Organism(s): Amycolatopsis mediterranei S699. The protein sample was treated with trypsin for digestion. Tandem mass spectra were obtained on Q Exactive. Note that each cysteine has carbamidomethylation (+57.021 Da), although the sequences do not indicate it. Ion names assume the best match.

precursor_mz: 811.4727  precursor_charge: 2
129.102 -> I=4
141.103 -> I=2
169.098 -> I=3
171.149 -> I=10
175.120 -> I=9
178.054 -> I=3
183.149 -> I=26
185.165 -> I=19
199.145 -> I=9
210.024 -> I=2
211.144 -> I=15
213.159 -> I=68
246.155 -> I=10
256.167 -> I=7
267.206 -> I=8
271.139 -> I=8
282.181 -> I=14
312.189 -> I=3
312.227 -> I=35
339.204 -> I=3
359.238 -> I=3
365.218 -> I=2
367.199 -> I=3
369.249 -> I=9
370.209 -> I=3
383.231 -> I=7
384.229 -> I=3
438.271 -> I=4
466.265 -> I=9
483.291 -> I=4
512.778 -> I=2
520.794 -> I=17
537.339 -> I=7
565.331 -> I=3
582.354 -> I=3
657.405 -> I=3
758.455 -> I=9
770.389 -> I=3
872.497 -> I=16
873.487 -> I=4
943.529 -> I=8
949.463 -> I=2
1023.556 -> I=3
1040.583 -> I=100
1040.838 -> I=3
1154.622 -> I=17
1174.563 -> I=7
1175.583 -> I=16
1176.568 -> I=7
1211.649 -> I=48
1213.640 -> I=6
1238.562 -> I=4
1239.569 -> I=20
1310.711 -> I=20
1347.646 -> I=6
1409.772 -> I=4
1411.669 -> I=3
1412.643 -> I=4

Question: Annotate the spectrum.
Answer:
175.120  y1 +R
246.155  y2 +A
359.238  y3 +I
657.405  y6 +NAL
758.455  y7 +T
872.497  y8 +N
943.529  y9 +A
1040.583  y10 +P
520.794  y10^2
1154.622  y11 +N
1211.649  y12 +G
1310.711  y13 +V
1409.772  y14 +V
213.159  b2 +VL
312.227  b3 +V
582.354  b6 +VGN
1023.556  y10-NH3
565.331  b6-NH3
185.165  a2
141.103  internal PA-CO
169.098  internal PA
171.149  internal VV-CO
199.145  internal VV
256.167  internal VVG
271.139  internal VGN
369.249  internal LVVG
370.209  internal VVGN

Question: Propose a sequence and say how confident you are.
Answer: VLVVGNPANTNALIAR, probability 0.99

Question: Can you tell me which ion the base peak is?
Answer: That's y10 at m/z 1040.583, in other words the last 10 residues (PANTNALIAR), charge 1+.

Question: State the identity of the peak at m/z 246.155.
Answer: m/z 246.155 corresponds to y2, i.e. the last 2 residues (AR), charge 1+.

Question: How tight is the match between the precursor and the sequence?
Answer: m/z (calc) = 811.4728; error = -0.2 ppm.

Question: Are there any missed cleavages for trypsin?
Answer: Missed cleavages: none.